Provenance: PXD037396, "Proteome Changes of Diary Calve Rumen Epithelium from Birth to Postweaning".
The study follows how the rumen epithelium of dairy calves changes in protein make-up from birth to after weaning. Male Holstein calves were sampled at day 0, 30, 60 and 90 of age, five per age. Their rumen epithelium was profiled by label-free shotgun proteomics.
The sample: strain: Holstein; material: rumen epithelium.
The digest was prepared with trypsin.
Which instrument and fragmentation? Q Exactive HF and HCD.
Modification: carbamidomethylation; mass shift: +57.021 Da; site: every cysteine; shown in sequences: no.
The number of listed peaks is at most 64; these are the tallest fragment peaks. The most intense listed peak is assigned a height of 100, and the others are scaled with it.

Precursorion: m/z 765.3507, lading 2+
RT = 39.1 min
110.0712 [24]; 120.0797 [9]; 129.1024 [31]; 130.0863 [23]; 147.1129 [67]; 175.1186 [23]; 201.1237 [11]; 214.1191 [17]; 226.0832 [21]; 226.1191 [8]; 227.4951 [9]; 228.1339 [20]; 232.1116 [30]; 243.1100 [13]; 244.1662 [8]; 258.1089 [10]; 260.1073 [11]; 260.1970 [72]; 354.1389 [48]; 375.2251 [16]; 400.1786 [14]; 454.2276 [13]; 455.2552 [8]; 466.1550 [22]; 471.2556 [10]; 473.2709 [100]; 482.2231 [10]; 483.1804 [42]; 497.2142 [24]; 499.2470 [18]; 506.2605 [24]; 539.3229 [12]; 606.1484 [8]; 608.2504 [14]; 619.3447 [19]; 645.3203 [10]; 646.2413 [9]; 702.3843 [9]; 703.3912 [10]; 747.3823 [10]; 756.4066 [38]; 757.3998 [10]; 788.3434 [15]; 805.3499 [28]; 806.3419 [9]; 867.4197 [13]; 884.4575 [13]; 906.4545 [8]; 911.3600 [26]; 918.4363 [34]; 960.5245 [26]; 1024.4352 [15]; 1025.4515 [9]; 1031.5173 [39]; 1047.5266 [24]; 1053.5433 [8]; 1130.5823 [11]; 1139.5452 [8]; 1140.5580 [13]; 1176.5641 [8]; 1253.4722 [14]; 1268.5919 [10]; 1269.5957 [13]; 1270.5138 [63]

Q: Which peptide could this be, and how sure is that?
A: [-17.0265]-QNQEYQHLMDIK
Reliability: 99%
Close rivals: nothing close

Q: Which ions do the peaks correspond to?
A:
147.1129  y1
260.1970  y2
375.2251  y3
506.2605  y4
619.3447  y5
756.4066  y6
884.4575  y7
1047.5266  y8
1176.5641  y9
226.0832  b2
354.1389  b3
483.1804  b4
646.2413  b5
911.3600  b7
1024.4352  b8
1270.5138  b10
129.1024  y1-H2O
130.0863  y1-NH3
867.4197  y7-NH3
466.1550  b4-NH3
1253.4722  b10-NH3
243.1100  int NQ
258.1089  int QE
497.2142  int HLMD
110.0712  imm(H)
Probable second peptide in the scan: GDINVLLCGDPGTAK [z=2] - b4 400.1786, y5 473.2709, b5 499.2470, y7 645.3203, y8 805.3499, y9 918.4363, y10 1031.5173, y11 1130.5823